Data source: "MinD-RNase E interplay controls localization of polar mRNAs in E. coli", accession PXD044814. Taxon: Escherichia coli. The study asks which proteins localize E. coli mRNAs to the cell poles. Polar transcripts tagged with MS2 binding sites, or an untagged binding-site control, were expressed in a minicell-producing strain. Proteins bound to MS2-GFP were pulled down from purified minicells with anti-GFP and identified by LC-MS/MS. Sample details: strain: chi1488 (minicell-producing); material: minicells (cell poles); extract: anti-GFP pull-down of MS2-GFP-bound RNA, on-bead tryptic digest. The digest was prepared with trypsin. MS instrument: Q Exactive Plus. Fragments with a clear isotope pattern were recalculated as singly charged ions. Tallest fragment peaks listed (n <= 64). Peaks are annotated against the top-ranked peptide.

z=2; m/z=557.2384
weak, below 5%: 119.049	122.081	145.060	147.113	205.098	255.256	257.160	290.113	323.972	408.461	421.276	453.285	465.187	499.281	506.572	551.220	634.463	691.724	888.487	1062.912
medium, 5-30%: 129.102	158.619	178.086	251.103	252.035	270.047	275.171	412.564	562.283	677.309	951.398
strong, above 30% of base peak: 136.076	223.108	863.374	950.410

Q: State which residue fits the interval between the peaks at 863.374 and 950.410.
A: Observed difference: 87.036. Matching residue: serine (S). Residue mass: 87.032.

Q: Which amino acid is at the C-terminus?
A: K, lysine.

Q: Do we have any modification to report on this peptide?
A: No reportable modification.

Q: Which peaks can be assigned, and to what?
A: y1 at 147.113, y2 at 275.171, y5 at 562.283, y6 at 677.309, y8 at 863.374, y9 at 950.410, b2 at 251.103, y1-H2O at 129.102, y2-H2O at 257.160, b3-H2O at 290.113, a2 at 223.108, internal-SG at 145.060, imm(Y) at 136.076

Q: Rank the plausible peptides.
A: YSGEDATDQK, 99%

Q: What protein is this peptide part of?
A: dITP/XTP pyrophosphatase (rdgB, Q8XCU5), residues 88 to 97.

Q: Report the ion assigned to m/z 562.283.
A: m/z 562.283 is assigned as y5, that is, the last 5 residues (ATDQK), charge 1+.

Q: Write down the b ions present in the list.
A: b2.

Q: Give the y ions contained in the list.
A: y1, y2, y5, y6, y8 and y9.